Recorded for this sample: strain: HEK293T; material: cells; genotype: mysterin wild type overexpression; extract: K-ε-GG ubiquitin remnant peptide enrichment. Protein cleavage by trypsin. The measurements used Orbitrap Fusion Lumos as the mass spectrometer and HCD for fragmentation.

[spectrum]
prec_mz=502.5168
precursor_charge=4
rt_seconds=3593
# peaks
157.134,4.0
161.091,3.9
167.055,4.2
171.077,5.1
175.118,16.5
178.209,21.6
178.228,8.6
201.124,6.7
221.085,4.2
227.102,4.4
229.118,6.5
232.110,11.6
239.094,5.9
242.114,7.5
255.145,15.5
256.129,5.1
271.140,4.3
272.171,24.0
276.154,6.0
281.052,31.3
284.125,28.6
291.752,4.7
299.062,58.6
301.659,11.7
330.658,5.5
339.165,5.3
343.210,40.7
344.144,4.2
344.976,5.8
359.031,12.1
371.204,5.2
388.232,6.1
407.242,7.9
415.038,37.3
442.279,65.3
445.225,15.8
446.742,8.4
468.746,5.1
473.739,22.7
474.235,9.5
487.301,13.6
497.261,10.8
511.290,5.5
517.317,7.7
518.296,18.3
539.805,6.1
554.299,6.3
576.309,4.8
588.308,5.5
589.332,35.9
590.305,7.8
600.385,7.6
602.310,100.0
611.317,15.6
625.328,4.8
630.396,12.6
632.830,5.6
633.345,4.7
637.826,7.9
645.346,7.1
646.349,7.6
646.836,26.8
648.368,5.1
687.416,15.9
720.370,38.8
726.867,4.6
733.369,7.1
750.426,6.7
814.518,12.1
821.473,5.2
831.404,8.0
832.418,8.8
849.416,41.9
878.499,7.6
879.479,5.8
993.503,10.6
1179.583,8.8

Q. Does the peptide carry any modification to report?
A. Yes, specifically a diglycine remnant of ubiquitin on K6 and carbamidomethylation on C14.

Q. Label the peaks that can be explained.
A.
ion	m/z
y(1)+	175.118
y(2)+	272.171
y(3)+	343.210
y(4)+	442.279
y(5)+	602.310
y(5)++	301.659
b(4)+	407.242
b(6)+	750.426
b(9)++	497.261
b(11)++	611.317
b(12)++	646.836
y(2)-NH3+	255.145
b(12)-H2O++	637.826
internal DID	344.144
internal K[GG]GA	371.204

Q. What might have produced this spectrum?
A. LGVHTK[GG]GADIDALC[Carbamidomethyl]VAPR
Confidence: 99%

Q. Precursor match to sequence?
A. With a calculated m/z of 502.5165, the error comes to +0.7 ppm.

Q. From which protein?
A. Poly(A) polymerase alpha (PAPOLA, P51003), residues 105 to 122 (not unique: other genes encoding it, 1).

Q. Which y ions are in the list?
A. y1, y2, y3, y4 and y5.

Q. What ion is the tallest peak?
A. m/z 602.310 corresponds to y(5)+, i.e. the last 5 residues (CVAPR), charge 1+.